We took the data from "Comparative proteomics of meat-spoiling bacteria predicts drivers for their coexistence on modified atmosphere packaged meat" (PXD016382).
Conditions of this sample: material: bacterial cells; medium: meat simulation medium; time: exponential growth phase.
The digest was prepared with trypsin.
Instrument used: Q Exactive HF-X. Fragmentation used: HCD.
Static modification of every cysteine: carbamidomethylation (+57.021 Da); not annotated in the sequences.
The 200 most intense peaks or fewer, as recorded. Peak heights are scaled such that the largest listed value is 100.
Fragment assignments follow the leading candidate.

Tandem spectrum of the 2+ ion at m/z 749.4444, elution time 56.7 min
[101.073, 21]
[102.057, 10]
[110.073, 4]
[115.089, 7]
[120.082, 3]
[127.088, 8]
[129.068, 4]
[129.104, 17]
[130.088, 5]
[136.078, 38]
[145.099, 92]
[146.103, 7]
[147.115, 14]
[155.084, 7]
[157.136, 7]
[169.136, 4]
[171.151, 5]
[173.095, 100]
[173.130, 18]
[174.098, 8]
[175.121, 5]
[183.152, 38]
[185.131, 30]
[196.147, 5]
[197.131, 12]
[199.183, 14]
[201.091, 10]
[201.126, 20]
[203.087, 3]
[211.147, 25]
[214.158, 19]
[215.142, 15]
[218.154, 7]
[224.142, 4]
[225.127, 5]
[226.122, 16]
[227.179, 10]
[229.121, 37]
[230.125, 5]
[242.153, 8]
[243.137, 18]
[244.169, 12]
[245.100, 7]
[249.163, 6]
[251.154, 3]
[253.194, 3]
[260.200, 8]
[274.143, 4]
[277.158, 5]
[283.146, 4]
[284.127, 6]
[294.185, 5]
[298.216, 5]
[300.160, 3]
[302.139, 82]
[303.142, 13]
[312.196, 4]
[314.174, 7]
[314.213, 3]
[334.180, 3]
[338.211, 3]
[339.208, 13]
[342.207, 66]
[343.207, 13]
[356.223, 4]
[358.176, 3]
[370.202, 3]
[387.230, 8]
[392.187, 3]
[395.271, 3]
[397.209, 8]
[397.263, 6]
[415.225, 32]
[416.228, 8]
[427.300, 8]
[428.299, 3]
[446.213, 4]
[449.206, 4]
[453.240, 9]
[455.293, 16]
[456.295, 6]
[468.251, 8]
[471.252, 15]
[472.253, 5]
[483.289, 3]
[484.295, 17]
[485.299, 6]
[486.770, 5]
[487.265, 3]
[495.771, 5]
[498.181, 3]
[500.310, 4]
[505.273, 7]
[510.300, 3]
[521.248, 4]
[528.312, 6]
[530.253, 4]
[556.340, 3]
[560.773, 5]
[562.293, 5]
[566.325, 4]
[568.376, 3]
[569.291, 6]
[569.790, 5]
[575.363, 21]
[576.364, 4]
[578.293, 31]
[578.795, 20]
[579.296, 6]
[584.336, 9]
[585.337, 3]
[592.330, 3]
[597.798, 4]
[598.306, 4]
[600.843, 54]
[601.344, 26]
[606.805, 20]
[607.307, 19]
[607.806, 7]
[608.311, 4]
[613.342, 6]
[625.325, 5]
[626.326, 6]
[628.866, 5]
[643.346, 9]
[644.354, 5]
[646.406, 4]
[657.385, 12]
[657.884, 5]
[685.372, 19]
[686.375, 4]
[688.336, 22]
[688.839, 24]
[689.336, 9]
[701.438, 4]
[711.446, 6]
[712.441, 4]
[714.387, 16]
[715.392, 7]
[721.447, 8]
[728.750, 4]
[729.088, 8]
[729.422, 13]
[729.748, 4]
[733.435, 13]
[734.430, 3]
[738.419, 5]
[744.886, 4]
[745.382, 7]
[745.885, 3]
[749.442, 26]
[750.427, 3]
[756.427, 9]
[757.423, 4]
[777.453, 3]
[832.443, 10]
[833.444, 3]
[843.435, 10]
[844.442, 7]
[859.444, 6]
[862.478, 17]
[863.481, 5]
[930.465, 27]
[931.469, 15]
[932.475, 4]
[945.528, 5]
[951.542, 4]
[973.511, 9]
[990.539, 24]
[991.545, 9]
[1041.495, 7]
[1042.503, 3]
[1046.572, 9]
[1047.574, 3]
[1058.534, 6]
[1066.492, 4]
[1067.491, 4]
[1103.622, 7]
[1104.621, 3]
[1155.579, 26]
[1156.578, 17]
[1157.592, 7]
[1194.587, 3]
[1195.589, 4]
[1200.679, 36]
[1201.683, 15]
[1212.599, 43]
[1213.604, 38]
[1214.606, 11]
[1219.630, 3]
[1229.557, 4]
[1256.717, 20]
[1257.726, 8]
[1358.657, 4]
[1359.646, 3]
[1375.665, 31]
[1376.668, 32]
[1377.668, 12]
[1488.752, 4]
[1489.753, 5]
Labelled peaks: 147.115 = y1, 218.154 = y2, 575.363 = y5, 646.406 = y6, 733.435 = y7, 862.478 = y8, 990.539 = y9, 495.771 = y9++, 1103.622 = y10, 1200.679 = y11, 600.843 = y11++, 657.385 = y12++, 185.131 = b2, 298.216 = b3, 395.271 = b4, 129.104 = y1-H2O, 130.088 = y1-NH3, 201.126 = y2-NH3, 314.213 = y3-NH3, 973.511 = y9-NH3, 486.770 = y9-H2O++, 592.330 = y11-NH3++, 157.136 = a2, 101.073 = imm Q, 102.057 = imm E, 120.082 = imm F, 576.364 = y5 13C, 601.344 = y11++ 13C, 657.884 = y12++ 13C, 863.481 = y8 13C, 991.545 = y9 13C, 1104.621 = y10 13C, 1201.683 = y11 13C
Suggested sequence: LAIPIQESAPFLAK (probable)
PTMs: none
Formula: C71H116N16O19
Monoisotopic mass: 1496.8603 Da
Mass error: +9.3 ppm
Cleavages seen: 10 of 13
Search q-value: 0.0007
Protein: UDP-N-acetylmuramoyl-tripeptide--D-alanyl-D-alanine ligase (murF, A0A7Z8G501)
Observed mass: 1496.874 Da
Stretches of unproven order: L1-A2, P10-L12
Likely interfering peptide: TAELIDLIYGPQSETESHLK [z=3] - 173.095 = b2, 260.200 = y2, 302.139 = b3, 397.263 = y3, 415.225 = b4, 484.295 = y4, 528.312 = b5, 613.342 = y5, 714.387 = y6, 756.427 = b7, 843.435 = y7, 930.465 = y8, 1155.579 = y10, 1212.599 = y11, 1375.665 = y12, 1488.752 = y13